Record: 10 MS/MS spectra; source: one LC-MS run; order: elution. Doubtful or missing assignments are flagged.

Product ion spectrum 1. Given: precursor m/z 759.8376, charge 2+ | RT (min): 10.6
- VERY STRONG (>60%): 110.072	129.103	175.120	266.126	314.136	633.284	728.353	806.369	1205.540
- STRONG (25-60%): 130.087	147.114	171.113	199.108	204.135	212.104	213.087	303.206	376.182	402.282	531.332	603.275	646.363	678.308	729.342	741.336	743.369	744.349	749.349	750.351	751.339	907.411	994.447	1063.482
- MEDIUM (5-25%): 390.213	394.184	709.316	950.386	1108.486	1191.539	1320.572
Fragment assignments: 129.103 -> y1-H2O | 130.087 -> y1-NH3 | 147.114 -> y1 | 171.113 -> a2 | 199.108 -> b2 | 212.104 -> internal-PN | 213.087 -> internal-PD | 314.136 -> b3 | 376.182 -> y4 | 603.275 -> y14^2 | 678.308 -> y8 | 709.316 -> y16^2 | 749.349 -> y9 | 806.369 -> y10 | 907.411 -> y11 | 994.447 -> y12 | 1108.486 -> y13 | 1205.540 -> y14 | 1320.572 -> y15
Peptide candidates:
1. TPDPNSTGASGSAGGDK: secure
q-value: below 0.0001

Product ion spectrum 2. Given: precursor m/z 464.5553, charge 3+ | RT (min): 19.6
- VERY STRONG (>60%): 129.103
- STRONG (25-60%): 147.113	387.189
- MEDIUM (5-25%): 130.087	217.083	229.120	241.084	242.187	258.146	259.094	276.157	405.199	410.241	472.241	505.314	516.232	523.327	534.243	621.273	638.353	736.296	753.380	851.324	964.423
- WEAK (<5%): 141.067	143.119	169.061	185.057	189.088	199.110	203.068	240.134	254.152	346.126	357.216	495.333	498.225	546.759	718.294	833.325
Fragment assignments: 129.103 -> y1-H2O | 130.087 -> y1-NH3 | 147.113 -> y1 | 169.061 -> b2-H2O | 185.057 -> internal-DS-H2O | 189.088 -> internal-SE-CO | 203.068 -> internal-DS | 217.083 -> internal-SE | 229.120 -> internal-LD | 241.084 -> internal-EE-H2O | 242.187 -> internal-LK | 258.146 -> y2-H2O | 259.094 -> internal-EE | 276.157 -> y2 | 346.126 -> internal-SEE | 357.216 -> internal-KLD | 387.189 -> y3-H2O | 405.199 -> y3 | 410.241 -> b4-H2O | 472.241 -> internal-KLDD | 516.232 -> y4-H2O | 523.327 -> b5-H2O | 534.243 -> y4 | 546.759 -> y9^2 | 621.273 -> y5 | 638.353 -> b6-H2O | 718.294 -> y6-H2O | 736.296 -> y6 | 753.380 -> b7-H2O | 833.325 -> y7-H2O | 851.324 -> y7 | 964.423 -> y8
Peptide candidates:
1. EGLKLDDSEEEK: secure
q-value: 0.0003

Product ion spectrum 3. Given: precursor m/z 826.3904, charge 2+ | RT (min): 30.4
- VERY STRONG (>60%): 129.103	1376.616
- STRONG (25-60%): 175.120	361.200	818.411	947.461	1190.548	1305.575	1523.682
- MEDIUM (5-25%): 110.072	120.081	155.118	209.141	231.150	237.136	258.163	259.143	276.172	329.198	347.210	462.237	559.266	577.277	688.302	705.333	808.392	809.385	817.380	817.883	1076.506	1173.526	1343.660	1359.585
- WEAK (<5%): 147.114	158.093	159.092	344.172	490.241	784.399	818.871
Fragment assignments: 120.081 -> immonium F | 158.093 -> y1-NH3 | 159.092 -> immonium W | 175.120 -> y1 | 258.163 -> b2-H2O | 259.143 -> b2-NH3 | 276.172 -> b2 | 329.198 -> b3-H2O | 344.172 -> y2-NH3 | 347.210 -> b3 | 361.200 -> y2 | 462.237 -> b4 | 490.241 -> y3 | 559.266 -> y4-H2O | 577.277 -> y4 | 688.302 -> b6-NH3 | 817.380 -> precursor-H2O^2 | 817.883 -> precursor-NH3^2 | 1076.506 -> y8 | 1173.526 -> y9-NH3 | 1190.548 -> y9 | 1305.575 -> y10 | 1359.585 -> y11-NH3 | 1376.616 -> y11 | 1523.682 -> y12
Peptide candidates:
1. KFADNEELQSEWR: secure
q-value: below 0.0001

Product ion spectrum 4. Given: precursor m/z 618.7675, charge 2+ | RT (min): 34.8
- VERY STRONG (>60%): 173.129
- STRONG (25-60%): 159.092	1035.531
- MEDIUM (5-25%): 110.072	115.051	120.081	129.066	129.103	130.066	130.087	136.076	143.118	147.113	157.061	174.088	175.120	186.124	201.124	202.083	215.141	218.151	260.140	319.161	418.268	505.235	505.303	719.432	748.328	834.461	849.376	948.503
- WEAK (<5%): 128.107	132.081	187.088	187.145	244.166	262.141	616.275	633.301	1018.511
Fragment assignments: 129.103 -> y1-H2O | 130.087 -> y1-NH3 | 147.113 -> y1 | 159.092 -> immonium W | 174.088 -> a2 | 202.083 -> b2 | 262.141 -> y2 | 319.161 -> y3 | 616.275 -> y5-NH3 | 633.301 -> y5 | 748.328 -> y6 | 849.376 -> y7
Peptide candidates:
1. NSWTDQWGDK: secure
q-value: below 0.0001
Likely interfering peptide: SISNDTLSSLAK, 2+, precursor 618.33. Ions: 201.124 -> b2 | 218.151 -> y2 | 418.268 -> y4 | 505.303 -> y5 | 719.432 -> y7 | 834.461 -> y8 | 948.503 -> y9 | 1018.511 -> b10 | 1035.531 -> y10

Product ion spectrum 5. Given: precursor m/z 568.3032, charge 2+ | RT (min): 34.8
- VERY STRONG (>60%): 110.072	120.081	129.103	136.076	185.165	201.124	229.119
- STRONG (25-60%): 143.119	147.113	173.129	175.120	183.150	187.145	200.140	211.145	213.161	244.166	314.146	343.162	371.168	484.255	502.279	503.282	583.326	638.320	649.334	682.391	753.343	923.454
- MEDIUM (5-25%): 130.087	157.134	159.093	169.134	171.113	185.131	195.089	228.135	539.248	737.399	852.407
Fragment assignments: 129.103 -> y1-H2O | 130.087 -> y1-NH3 | 136.076 -> immonium Y | 147.113 -> y1 | 185.165 -> a2 | 213.161 -> b2 | 539.248 -> y4 | 638.320 -> y5 | 753.343 -> y6 | 852.407 -> y7 | 923.454 -> y8
Peptide candidates:
1. VLAVDVYNDK: secure
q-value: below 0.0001

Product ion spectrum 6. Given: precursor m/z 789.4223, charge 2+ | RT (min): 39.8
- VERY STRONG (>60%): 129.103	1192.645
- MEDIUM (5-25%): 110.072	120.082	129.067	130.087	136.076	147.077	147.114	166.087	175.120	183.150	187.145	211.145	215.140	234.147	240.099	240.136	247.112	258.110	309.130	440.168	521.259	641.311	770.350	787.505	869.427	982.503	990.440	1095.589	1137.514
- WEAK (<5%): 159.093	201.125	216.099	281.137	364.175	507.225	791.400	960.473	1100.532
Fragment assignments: 136.076 -> immonium Y | 175.120 -> y1 | 240.099 -> b2-H2O | 258.110 -> b2 | 641.311 -> y5 | 770.350 -> y6 | 869.427 -> y7 | 982.503 -> y8 | 1095.589 -> y9 | 1192.645 -> y10
Peptide candidates:
1. EQKPILVEAMTYR: secure
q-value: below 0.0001

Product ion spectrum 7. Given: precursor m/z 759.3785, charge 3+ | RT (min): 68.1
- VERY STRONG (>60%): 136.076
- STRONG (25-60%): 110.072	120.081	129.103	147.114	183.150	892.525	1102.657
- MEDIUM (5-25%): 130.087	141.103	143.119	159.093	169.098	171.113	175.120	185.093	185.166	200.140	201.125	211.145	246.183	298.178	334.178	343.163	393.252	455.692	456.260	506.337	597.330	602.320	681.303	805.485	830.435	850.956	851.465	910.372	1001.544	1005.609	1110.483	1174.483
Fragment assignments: 110.072 -> immonium H | 120.081 -> immonium F | 129.103 -> y1-H2O | 130.087 -> y1-NH3 | 136.076 -> immonium Y | 147.114 -> y1 | 183.150 -> internal-PL-CO | 201.125 -> internal-LS | 211.145 -> internal-PL | 246.183 -> y2 | 298.178 -> internal-PLS | 393.252 -> y3 | 455.692 -> b8^2 | 506.337 -> y4 | 597.330 -> internal-PLSALD | 681.303 -> b6 | 805.485 -> y7 | 892.525 -> y8 | 910.372 -> b8 | 1005.609 -> y9 | 1102.657 -> y10 | 1174.483 -> b10
Peptide candidates:
1. GPHM(+15.99)IENDYTPLSALDIFVK: secure
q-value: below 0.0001

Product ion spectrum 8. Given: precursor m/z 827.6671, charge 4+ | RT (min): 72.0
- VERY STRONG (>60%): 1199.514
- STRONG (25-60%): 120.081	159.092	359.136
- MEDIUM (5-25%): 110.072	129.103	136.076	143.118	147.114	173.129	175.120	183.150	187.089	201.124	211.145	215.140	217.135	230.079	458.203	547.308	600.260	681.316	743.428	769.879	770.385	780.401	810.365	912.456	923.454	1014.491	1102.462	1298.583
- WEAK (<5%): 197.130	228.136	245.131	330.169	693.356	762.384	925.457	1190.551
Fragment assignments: 110.072 -> immonium H | 120.081 -> immonium F | 129.103 -> y1-H2O | 136.076 -> immonium Y | 147.114 -> y1 | 330.169 -> internal-IDT | 547.308 -> y4 | 693.356 -> b6 | 743.428 -> y6 | 762.384 -> b7-H2O | 780.401 -> b7 | 925.457 -> b8-H2O | 1014.491 -> b9
Peptide candidates:
1. EAHEILSYAFDQGINIIDTAEAYPVPM(+15.99)RK: uncertain

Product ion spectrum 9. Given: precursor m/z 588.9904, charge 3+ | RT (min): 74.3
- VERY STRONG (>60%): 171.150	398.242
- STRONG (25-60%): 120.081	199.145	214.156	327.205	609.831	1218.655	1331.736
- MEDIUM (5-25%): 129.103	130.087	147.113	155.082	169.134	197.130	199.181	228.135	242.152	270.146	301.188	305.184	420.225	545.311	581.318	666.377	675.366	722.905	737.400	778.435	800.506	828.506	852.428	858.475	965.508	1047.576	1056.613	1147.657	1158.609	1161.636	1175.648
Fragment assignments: 120.081 -> immonium F | 129.103 -> y1-H2O | 130.087 -> y1-NH3 | 147.113 -> y1 | 305.184 -> y3 | 675.366 -> y7
Peptide candidates:
1. VAM(+15.99)IGFAASLLGEAITGK: uncertain
2. VAM(+15.99)IGFAASILGEAITGK: outside chance
The I/L forms fit the peaks equally well.

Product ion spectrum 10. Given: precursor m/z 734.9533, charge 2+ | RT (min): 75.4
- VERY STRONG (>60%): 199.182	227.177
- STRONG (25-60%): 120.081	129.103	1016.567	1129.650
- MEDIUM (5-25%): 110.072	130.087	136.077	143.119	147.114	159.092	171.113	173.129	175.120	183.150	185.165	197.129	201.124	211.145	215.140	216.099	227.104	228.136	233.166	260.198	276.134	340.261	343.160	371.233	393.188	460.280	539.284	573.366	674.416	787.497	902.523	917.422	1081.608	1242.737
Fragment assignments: 129.103 -> y1-H2O | 130.087 -> y1-NH3 | 147.114 -> y1 | 197.129 -> internal-LT-H2O | 199.182 -> a2 | 215.140 -> internal-LT | 227.177 -> b2 | 228.136 -> internal-LN | 260.198 -> y2 | 340.261 -> b3 | 371.233 -> y3-H2O | 460.280 -> y4 | 573.366 -> y5 | 674.416 -> y6 | 787.497 -> y7 | 902.523 -> y8 | 1016.567 -> y9 | 1129.650 -> y10 | 1242.737 -> y11
Peptide candidates:
1. LLLLNDLTLAELK: secure
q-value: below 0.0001

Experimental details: The digestion used trypsin. Fragmentation by HCD.